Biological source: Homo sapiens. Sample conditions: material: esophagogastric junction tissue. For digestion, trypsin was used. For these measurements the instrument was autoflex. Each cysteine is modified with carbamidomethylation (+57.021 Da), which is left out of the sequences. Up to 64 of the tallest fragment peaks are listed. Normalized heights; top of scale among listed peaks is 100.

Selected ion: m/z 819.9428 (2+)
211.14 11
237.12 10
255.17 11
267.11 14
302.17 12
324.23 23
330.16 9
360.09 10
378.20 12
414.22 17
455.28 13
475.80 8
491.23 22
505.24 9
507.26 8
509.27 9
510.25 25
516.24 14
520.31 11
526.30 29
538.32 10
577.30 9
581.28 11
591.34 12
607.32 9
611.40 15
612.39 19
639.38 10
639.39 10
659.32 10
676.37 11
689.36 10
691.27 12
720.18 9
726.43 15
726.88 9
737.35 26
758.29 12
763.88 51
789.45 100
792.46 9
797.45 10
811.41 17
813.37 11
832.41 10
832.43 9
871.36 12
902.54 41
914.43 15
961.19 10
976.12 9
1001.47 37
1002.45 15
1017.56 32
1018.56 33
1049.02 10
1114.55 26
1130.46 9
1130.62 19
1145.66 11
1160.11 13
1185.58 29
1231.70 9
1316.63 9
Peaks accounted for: 520.31 (y4) | 591.34 (y5 +A) | 789.45 (y7 +PT) | 902.54 (y8 +L) | 1017.56 (y9 +D) | 1130.62 (y10 +L) | 1231.70 (y11 +T) | 737.35 (b6) | 491.23 (b4-18) | 832.43 (b7-18) | 267.11 (a2) | 330.16 (int TLD) | 378.20 (int YLT) | 1018.56 (y9 isotope)
Proposed peptide: MYLTLDLPTAPLYK
Confidence: very strong, 99%
Mods: none
Formula: C78H123N15O21S
Monoisotopic mass: 1637.8739 Da
Share of listed intensity explained: 33%
Backbone bonds with an ion: 7 of 13
Protein's organism: Homo sapiens
Precursor neutral mass: 1637.871 Da
Order not shown by the fragments: M1-L3, P8-T9, P11-K14